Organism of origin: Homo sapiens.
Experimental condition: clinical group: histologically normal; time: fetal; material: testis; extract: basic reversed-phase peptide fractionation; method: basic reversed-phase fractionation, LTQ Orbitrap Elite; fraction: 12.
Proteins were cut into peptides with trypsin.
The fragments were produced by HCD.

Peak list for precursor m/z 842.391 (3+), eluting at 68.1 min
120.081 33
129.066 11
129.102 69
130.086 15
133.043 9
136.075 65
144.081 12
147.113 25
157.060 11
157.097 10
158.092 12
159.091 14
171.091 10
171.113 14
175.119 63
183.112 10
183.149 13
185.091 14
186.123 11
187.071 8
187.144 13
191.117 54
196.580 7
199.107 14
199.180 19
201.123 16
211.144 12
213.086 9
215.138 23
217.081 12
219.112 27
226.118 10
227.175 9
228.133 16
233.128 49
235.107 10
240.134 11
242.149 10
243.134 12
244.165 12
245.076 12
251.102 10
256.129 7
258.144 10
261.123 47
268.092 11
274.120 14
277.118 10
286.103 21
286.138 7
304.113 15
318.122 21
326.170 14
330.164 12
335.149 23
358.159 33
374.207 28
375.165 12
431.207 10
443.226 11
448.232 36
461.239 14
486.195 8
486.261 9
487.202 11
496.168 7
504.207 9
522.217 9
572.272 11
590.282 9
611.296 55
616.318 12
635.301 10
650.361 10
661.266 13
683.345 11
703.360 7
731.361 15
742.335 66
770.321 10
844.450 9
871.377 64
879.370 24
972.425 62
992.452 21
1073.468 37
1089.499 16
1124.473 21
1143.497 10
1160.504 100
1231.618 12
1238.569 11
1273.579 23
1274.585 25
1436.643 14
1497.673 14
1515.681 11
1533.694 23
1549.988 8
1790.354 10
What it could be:
#1 AFSSEIEDLPYLSTTEMYLC(+57.02)R, confident
Molecular formula: C111H169N25O38S2
Calculated mass: 2524.1502 Da
Explained intensity: 67%
Protein match: Male-specific lethal 1 homolog (MSL1, Q68DK7)
Species: Homo sapiens
Observed mass: 2524.151 Da
Residues the ladder does not order: A1-F2, S3-E5, E7-D8
Marked peaks: immonium F = 120.08, immonium C(cam) = 133.04, immonium Y = 136.08, y1-NH3 = 158.09, y1 = 175.12, int. LS-H2O = 183.11, int. LP-CO = 183.15, a2 = 191.12, int. LS = 201.12, int. LP = 211.14, int. EI-CO = 215.14, int. SE = 217.08, b2 = 219.11, int. PY-CO = 233.13, int. FS = 235.11, int. EI = 243.13, int. ED = 245.08, int. PY = 261.12, int. LC(+57.02) = 274.12, int. SSE-H2O = 286.10, int. SSE = 304.11, y2-NH3 = 318.12, int. DLP = 326.17, int. SEI = 330.16, y2 = 335.15, int. IED = 358.16, int. LPY = 374.21, b4-H2O = 375.17, y3-NH3 = 431.21, y3 = 448.23, int. PYLS = 461.24, int. EIED = 487.20, b5-H2O = 504.21, b5 = 522.22, y4 = 611.30, b6 = 635.30, y5 = 742.34, y6 = 871.38, b8 = 879.37, y7 = 972.43, b9 = 992.45, y8 = 1073.47, b10 = 1089.50, y9 = 1160.50, y10 = 1273.58, y10 iso1 = 1274.59, y11 = 1436.64, y12-H2O = 1515.68, y12 = 1533.69